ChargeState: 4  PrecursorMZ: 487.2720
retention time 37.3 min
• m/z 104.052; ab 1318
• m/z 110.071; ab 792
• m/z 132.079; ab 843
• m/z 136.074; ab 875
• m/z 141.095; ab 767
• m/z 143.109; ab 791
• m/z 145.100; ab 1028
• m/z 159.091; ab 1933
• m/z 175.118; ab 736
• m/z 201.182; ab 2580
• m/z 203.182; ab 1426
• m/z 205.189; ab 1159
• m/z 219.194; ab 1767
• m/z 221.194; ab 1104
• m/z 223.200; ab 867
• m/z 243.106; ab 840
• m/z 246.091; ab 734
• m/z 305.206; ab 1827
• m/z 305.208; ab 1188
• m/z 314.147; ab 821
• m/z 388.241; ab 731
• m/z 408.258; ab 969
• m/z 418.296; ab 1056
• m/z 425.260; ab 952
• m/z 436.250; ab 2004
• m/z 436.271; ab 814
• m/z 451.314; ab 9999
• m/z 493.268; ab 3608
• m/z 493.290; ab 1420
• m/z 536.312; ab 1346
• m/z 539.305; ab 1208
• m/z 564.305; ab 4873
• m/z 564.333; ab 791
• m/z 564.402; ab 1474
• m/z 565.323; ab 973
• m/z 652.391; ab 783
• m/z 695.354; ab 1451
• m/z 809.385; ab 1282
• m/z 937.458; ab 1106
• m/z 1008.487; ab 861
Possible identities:
  (itraq8)-MGAMNQALNFIK(itraq8): 99%
Modifications: an iTRAQ 8-plex tag on the N-terminus and an iTRAQ 8-plex tag on K12; Theoretical neutral mass: 1945.0739 Da; Share of listed intensity explained: 55%; Backbone bonds with an ion: 9 of 11; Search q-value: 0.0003; Protein match: Villin-1 (VIL1, A0ABI7YPH3); Protein positions: 309-320; Organism: Felis catus; Neutral mass: 1945.059 Da
Peak annotations: y1+ (451.314), y2+ (564.402), b1+ (436.250), b2+ (493.268), b3+ (564.305), b4+ (695.354), b5+ (809.385), b6+ (937.458), b7+ (1008.487), a1+ (408.258), a3+ (536.312), int NQ (243.106), int MN (246.091), int NQA (314.147), Imm-M (104.052), cleaved tag (305.208)

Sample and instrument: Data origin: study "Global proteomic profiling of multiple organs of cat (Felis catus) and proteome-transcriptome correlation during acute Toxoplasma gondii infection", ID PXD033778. Source species: Felis catus. Sample details: time: 7 days post-infection. The protease here was trypsin. The instrument used was TripleTOF 5600.